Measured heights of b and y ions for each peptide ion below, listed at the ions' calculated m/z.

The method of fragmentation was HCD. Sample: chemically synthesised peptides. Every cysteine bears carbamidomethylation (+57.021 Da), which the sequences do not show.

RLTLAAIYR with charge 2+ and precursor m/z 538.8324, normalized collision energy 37
175.12	100	y1
270.19	4	b2
278.18	2	b5^2
297.17	1	y5^2
313.70	3	b6^2
338.18	11	y2
371.24	2	b3
451.27	4	y3
484.32	6	b4
522.30	14	y4
555.36	23	b5
593.34	23	y5
626.40	85	b6
706.42	21	y6
739.48	56	b7
807.47	56	y7
902.55	22	b8
920.56	52	y8

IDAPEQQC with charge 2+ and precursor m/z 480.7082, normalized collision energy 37
179.05	100	y1
229.12	69	b2
300.16	16	b3
307.11	8	y2
397.21	8	b4
435.17	3	y3
526.25	4	b5
661.26	5	y5

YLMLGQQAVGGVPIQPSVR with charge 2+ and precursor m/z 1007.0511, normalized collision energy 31
175.12	8	y1
274.19	2	y2
277.15	40	b2
361.22	1	y3
408.20	19	b3
458.27	52	y4
505.29	1	y10^2
521.28	4	b4
578.30	3	b5
586.33	12	y5
699.41	2	y6
706.36	4	b6
796.47	100	y7
834.42	5	b7
895.54	7	y8
905.45	6	b8
952.56	16	y9
1004.52	2	b9
1009.58	74	y10
1061.54	1	b10
1108.65	35	y11
1118.57	2	b11
1179.68	31	y12
1217.63	2	b12
1307.74	17	y13
1435.80	6	y14
1492.82	21	y15
1605.91	4	y16
1736.95	1	y17